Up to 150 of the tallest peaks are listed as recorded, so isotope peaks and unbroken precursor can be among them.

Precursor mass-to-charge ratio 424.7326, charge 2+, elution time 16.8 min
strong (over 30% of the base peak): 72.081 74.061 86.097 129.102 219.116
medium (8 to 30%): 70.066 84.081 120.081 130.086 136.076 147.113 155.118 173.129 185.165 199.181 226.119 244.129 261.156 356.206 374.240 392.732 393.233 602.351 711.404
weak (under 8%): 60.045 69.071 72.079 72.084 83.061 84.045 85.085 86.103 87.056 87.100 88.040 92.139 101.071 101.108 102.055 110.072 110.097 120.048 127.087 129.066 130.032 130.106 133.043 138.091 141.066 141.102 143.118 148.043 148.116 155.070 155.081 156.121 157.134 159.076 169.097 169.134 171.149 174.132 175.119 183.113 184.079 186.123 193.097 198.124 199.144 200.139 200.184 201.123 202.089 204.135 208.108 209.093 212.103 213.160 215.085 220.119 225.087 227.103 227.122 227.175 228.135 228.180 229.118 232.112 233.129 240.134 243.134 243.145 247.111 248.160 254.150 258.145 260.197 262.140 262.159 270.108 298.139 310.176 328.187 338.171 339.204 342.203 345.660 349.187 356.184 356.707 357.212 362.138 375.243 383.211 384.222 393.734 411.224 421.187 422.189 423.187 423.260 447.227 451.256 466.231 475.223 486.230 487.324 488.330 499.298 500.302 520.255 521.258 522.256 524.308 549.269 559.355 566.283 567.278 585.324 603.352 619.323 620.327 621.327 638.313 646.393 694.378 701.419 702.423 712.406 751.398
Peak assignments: imm L/I (86.097), y1-18 (129.102), a2 (219.116), imm V (72.081), imm K-17 (84.081), y2 (261.156), precursor-64(2+) (392.732), y1 (147.113), y1-17 (130.086), y5 (602.351), y2-17 (244.129), y3 (374.240), precursor-64(2+) M+1 (393.233), imm L/I M+1 (87.100), b3 (362.138), b2 (247.111), y4 (487.324), b4-64 (411.224), imm N (87.056), b3-64 (298.139), b2-64 (183.113), y6 (701.419), y5 M+1 (603.352), a2 M+1 (220.119), b5-64 (524.308), y2-18 (243.145), int. VDL (328.187), y1-18 M+1 (130.106), int. DLI (342.203), b4 (475.223), imm D (88.040), imm K (101.108), y2 M+1 (262.159), precursor-64(2+) M+2 (393.734), a4 (447.227), y1 M+1 (148.116), imm K-17 M+1 (85.085), y5-17 (585.324), y6 M+1 (702.423), a1 (120.048), y3 M+1 (375.243), y4 M+1 (488.330)
Match: M(ox)VDLINK
Match confidence: high
Modified residues: oxidation on M1 | Molecular formula: C36H65N9O12S | Monoisotopic mass: 847.4473 Da | Cleavages seen: 6 of 6 | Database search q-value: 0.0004 | From protein: Pyrimidine-nucleoside phosphorylase (Cthe_0678, A3DD84) | Location: 3-9 | Precursor neutral mass: 847.451 Da

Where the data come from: Experimental condition: organism: SEM1b microbial consortium (Ruminiclostridium thermocellum, Coprothermobacter proteolyticus, Methanothermobacter thermautotrophicus and others); material: cells from culture; medium: spruce cellulose medium; time: 38 h. Digestion protease: trypsin. Spectra were acquired by HCD fragmentation; the instrument was Q Exactive.